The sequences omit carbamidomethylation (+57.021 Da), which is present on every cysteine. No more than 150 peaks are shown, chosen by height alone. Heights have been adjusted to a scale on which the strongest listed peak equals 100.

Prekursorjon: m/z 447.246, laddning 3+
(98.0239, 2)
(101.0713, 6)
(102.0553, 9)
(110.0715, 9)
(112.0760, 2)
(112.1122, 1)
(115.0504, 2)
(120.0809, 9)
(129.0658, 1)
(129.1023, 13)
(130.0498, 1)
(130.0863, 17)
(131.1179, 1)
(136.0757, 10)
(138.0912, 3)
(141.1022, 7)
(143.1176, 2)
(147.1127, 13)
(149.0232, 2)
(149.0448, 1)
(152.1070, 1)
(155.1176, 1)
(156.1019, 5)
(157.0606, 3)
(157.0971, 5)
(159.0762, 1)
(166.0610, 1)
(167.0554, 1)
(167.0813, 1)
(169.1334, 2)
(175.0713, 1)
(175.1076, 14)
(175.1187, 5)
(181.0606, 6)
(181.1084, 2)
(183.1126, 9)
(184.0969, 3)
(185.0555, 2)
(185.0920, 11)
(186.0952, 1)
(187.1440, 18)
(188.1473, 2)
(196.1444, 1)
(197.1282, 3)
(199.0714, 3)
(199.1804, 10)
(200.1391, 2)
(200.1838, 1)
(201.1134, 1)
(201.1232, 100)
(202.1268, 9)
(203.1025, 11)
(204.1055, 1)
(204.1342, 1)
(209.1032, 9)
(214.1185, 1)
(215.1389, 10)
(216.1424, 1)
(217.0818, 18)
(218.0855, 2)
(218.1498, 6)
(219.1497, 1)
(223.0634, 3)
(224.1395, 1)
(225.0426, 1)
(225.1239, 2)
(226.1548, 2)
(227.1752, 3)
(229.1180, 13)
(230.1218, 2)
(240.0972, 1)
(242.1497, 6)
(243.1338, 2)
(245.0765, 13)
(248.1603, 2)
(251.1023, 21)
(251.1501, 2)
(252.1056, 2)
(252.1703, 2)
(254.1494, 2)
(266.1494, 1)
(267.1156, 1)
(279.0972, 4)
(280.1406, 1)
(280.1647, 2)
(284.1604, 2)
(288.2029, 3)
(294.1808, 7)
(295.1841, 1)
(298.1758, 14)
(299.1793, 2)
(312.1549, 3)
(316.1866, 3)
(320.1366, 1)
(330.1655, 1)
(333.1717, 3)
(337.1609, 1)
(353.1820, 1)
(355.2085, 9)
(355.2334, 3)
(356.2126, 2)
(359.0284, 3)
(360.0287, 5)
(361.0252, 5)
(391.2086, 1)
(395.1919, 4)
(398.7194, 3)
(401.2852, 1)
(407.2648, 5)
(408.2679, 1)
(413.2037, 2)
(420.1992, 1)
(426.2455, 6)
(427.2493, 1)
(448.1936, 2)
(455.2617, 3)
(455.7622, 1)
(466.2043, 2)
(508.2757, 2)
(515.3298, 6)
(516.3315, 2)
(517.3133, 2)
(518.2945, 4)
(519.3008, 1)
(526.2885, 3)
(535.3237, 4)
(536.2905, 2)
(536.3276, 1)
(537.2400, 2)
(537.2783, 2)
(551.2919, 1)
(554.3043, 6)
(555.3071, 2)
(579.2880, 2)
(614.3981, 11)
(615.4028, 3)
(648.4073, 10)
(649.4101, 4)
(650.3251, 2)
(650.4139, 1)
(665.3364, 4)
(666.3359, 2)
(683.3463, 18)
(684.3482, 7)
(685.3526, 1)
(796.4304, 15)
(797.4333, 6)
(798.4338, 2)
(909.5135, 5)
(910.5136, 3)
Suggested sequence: DLTTLIEQAHAK - 99%
Modifications: none
Share of listed intensity explained: 46%
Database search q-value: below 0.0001
Source protein: Glycine dehydrogenase (decarboxylating) (gcvP, B6ES35)
Protein positions: 226-237
Protein's organism: Aliivibrio salmonicida
Measured neutral mass: 1338.716 Da
Ion assignments: a2+ = 201.1232, y6+ = 683.3463, y1-NH3+ = 130.0863, y7+ = 796.4304, LTT-H2O internal = 298.1758, y1-H2O+ = 129.1023, y1+ = 147.1127, b2+ = 229.1180, a2+ iso1 = 202.1268, y3+ = 355.2085, imm E = 102.0553, imm H = 110.0715, y6+ iso1 = 684.3482, y2+ = 218.1498, y7+ iso1 = 797.4333, y4+ = 426.2455, imm Q = 101.0713, y5+ = 554.3043, y8+ = 909.5135, y6-H2O+ = 665.3364, y7++ = 398.7194, LTT internal = 316.1866, b3-H2O+ = 312.1549, y8+ iso1 = 910.5136, y6-H2O++ = 333.1717, y8++ = 455.2617, b5-H2O+ = 526.2885, b2+ iso1 = 230.1218, y5-NH3+ = 537.2783, y7+ iso2 = 798.4338, y2-H2O+ = 200.1391, b4-H2O+ = 413.2037, y3+ iso1 = 356.2126, EQAH internal = 466.2043, y6-H2O+ iso1 = 666.3359, y5+ iso1 = 555.3071, LTT-H2O internal iso1 = 299.1793, b3+ = 330.1655, y8++ iso1 = 455.7622, y6+ iso2 = 685.3526, y4+ iso1 = 427.2493, QAH internal = 337.1609, AHA internal = 280.1406

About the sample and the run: Source species: Aliivibrio salmonicida LFI1238. Conditions of this sample: strain: LFI1238; medium: minimal medium with 1% beta-chitin as sole carbon source; time: mid-exponential phase. Cleaved with trypsin. Measured on Q Exactive (HCD).